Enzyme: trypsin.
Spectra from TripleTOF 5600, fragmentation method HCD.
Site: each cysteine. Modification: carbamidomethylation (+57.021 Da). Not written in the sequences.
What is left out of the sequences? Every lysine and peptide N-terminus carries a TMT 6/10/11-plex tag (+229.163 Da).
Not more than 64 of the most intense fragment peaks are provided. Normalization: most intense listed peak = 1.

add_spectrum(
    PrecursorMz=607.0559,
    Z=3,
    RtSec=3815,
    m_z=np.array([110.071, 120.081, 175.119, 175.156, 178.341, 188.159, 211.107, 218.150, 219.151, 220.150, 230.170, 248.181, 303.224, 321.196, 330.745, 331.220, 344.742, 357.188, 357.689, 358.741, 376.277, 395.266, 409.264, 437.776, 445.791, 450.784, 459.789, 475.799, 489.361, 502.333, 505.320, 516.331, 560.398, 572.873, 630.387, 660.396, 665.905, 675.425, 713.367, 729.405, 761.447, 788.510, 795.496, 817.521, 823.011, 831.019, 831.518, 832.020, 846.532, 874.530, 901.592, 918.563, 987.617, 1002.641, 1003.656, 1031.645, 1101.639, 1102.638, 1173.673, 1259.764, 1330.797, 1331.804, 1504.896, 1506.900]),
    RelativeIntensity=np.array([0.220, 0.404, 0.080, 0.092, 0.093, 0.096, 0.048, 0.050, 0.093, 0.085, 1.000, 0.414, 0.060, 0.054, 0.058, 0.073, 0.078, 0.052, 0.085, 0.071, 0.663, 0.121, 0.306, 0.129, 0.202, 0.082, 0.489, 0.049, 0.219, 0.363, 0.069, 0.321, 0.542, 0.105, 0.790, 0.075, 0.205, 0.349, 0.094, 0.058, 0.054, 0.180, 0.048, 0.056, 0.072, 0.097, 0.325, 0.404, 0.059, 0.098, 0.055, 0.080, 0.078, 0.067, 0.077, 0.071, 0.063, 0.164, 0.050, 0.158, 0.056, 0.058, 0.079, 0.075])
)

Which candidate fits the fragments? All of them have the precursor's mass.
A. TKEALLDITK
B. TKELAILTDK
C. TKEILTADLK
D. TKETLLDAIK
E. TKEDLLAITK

Final answer: D, TKETLLDAIK. How many b and y ions does each candidate match? 6 for A, 6 for B, 11 for C, 20 for D and 6 for E.

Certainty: 99%
Ion assignments: y1 376.277 | y2 489.361 | y3 560.398 | y4 675.425 | y5 788.510 | y6 901.592 | y7 1002.641 | b1 331.220 | b2(2+) 344.742 | b3 817.521 | b3(2+) 409.264 | b4 918.563 | b4(2+) 459.789 | b5 1031.645 | b5(2+) 516.331 | b6(2+) 572.873 | b7 1259.764 | b7(2+) 630.387 | b8 1330.797 | b8(2+) 665.905 | b4-18(2+) 450.784 | a1 303.224 | a5 1003.656 | cleaved tag 230.170 | b8 13C 1331.804